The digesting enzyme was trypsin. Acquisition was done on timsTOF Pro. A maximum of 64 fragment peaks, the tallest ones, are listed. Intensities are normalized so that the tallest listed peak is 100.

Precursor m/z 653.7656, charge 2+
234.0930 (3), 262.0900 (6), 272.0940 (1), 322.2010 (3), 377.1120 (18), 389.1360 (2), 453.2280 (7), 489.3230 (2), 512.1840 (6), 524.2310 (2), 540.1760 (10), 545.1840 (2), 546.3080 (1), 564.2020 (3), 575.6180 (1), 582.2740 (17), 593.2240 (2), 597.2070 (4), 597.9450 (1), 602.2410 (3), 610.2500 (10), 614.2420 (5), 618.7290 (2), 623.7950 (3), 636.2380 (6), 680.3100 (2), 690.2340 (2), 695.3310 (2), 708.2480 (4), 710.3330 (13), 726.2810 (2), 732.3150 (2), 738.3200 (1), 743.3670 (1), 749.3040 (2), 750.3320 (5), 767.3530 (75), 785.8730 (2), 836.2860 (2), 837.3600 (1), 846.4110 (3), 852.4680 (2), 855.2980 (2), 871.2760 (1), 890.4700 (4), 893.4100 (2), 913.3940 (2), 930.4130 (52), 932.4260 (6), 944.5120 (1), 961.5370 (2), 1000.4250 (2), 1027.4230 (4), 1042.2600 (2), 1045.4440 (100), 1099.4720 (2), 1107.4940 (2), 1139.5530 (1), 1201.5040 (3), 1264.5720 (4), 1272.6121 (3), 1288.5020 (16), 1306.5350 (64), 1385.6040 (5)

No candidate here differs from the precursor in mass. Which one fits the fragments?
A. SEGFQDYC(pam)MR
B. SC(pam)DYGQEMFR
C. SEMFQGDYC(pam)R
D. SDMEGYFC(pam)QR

Chosen: B (SC(pam)DYGQEMFR).

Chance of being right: 0.90
Assignments: 234.0930 = a2, 262.0900 = b2, 377.1120 = b3, 453.2280 = y3, 512.1840 = a4, 540.1760 = b4, 582.2740 = y4, 597.2070 = b5, 610.2500 = y9(2+), 710.3330 = y5, 750.3320 = y6-NH3, 767.3530 = y6, 836.2860 = b7-H2O, 913.3940 = y7-NH3, 930.4130 = y7, 1027.4230 = y8-H2O, 1045.4440 = y8